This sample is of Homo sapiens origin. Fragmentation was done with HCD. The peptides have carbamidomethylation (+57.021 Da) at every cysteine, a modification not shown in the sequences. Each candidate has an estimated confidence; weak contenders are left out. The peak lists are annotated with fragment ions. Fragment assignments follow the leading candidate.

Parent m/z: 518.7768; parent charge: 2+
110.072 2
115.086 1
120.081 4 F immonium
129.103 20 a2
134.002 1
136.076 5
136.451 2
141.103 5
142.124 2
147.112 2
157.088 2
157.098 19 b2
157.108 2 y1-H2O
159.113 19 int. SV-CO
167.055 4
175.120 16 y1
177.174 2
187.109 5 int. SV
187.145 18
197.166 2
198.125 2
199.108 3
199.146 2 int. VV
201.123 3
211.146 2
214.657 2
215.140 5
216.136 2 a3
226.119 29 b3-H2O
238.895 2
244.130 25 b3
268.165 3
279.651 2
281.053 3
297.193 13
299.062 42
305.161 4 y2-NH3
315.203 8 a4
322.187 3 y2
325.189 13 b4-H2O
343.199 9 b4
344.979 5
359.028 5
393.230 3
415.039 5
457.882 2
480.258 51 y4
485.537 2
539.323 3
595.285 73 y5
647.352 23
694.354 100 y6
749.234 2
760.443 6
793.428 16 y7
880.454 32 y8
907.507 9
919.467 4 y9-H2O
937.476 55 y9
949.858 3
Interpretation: VGSVVDSAFR (prob. 99%)
Monoisotopic mass: 1035.5349 Da
Error: +4.0 ppm
Bond coverage: 8 of 9
From protein: Podocan (PODN, Q7Z5L7)
Location: 560-569
Organism: Homo sapiens
Observed mass: 1035.539 Da